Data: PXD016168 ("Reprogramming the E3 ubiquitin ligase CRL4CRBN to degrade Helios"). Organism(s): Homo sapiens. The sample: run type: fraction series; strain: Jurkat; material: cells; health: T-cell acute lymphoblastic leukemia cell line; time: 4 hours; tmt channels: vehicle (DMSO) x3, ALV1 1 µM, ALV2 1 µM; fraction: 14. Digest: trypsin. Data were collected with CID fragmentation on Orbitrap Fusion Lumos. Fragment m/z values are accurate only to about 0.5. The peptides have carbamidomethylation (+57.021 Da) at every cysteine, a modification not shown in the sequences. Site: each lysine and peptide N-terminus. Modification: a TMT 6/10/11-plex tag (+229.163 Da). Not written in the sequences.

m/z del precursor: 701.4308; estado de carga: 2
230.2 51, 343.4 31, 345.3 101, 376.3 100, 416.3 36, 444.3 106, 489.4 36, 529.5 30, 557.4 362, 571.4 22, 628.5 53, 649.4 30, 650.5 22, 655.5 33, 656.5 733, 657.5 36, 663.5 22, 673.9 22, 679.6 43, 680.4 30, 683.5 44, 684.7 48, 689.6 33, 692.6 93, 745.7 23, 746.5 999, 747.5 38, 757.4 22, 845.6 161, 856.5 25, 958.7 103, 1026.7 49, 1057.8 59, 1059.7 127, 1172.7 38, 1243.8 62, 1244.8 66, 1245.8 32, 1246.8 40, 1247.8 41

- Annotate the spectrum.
  345.3 b1+ | 376.3 y1+ | 416.3 a2+ | 444.3 b2+ | 489.4 y2+ | 557.4 b3+ | 628.5 a4+ | 649.4 y3+ | 656.5 b4+ | 657.5 b4+ isotope | 692.6 precursor-H2O++ | 746.5 y4+ | 747.5 y4+ isotope | 845.6 y5+ | 958.7 y6+ | 1026.7 b7+ | 1057.8 y7+

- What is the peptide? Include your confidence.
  {"DVLVPCLK": "near certain, 99%"}

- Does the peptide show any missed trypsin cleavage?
  None were missed.

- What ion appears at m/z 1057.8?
  Ion: y7+. m/z: 1057.8. Corresponds to the last 7 residues (VLVPCLK), charge 1+.

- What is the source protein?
  Next to BRCA1 gene 1 protein (NBR1, Q14596), residues 428 to 435.